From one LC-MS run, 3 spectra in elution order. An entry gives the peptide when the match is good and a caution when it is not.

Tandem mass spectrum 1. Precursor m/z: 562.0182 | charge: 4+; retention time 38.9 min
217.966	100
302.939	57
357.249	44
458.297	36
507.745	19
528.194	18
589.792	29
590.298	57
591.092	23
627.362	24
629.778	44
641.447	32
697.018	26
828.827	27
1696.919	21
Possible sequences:
#1 KRDHANYEEDENGDITPIK picked at isotope +1, 50%
#2 KRDHANYEEDEN(+0.98)GDITPIK, 10%
#3 another sequence or form, 40%
Identified fragments under the best match:
357.249	y3
629.778	b10++
458.297	y4
828.827	b14-NH3++
507.745	b8++

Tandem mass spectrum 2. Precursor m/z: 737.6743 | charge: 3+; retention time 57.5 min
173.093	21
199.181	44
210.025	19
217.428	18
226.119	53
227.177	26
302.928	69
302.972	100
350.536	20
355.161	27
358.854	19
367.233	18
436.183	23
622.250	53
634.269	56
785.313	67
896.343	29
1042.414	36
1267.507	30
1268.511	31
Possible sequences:
#1 LLLEETSSAPQEQYGECGEK, 90%
Modified residues: none
Chemical formula: C93H147N23O37S
Monoisotopic mass: 2210.0049 Da
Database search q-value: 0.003
Protein: Histone acetyltransferase KAT6A (KAT6A, Q92794)
Species: Homo sapiens
Identified fragments:
785.313	y7
634.269	y11++
622.250	y6
226.119	int PQ
199.181	a2
1042.414	y9
1268.511	y11 M+1
1267.507	y11
896.343	y8-NH3
355.161	int PQE
227.177	b2
436.183	y4

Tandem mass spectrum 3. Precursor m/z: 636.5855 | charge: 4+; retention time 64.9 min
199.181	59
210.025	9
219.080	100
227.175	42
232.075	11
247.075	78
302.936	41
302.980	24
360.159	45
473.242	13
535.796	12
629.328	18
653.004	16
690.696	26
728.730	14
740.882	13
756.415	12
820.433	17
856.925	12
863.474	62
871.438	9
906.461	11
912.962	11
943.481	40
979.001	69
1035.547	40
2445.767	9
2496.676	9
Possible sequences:
#1 DMLLLAC(+57.02)SQDEQKKWVTHLVK picked at isotope +1, 90%
Modified residues: carbamidomethylation on C7
Chemical formula: C112H184N30O33S2
Monoisotopic mass: 2541.3084 Da
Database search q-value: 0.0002
Protein: Rho-associated protein kinase 1 (ROCK1, Q13464)
Species: Homo sapiens
Identified fragments:
219.080	a2
247.075	b2
979.001	y16++
863.474	y14++
199.181	int LL-CO
360.159	b3
227.175	int LL
943.481	y15++
1035.547	y17++
690.696	y17+++
629.328	y15+++
653.004	y16+++
473.242	b4
232.075	int AC(+57.02)

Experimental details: The sample originates from Homo sapiens. Sample details: strain: HEK293; material: cells; extract: FLAG immunoprecipitation. The peptides result from digestion with trypsin. The spectra come from Q Exactive HF, and fragmentation was by HCD.